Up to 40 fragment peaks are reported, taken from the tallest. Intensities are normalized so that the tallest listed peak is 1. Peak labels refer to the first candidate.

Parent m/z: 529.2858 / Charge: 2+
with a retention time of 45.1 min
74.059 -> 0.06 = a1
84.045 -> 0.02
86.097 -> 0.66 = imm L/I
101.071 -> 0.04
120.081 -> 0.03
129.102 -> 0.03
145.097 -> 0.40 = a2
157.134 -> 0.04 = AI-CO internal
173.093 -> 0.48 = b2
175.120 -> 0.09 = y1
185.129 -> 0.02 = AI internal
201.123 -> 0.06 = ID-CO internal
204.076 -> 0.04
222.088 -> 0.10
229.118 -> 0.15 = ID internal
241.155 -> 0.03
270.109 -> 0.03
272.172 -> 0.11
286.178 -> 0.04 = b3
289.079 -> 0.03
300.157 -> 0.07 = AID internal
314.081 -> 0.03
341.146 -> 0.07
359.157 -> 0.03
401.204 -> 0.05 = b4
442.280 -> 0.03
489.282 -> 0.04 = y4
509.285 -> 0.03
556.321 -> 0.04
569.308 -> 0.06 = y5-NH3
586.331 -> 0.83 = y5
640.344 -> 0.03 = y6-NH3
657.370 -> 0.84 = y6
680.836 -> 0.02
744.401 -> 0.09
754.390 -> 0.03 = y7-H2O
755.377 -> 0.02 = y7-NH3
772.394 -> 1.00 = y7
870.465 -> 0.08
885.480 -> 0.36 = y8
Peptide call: TAIDAPSNLR (prob. 0.99)
Share of listed intensity explained: 86%
Cleavages seen: 6 of 9
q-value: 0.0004
Taxon: Homo sapiens
Neutral mass: 1056.557 Da
Residues whose order the peaks leave open: T1-A2, S7-L9

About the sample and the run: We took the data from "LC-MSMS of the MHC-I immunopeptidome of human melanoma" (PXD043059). The origin of the sample is Homo sapiens. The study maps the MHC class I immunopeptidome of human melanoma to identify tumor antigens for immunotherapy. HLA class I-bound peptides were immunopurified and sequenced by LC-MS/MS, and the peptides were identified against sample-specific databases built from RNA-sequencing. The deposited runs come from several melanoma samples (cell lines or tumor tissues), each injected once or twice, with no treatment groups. Sample conditions: extract: MHC class I immunoprecipitated peptides. The peptides were not produced by a protease digestion step. Measured on orbitrap.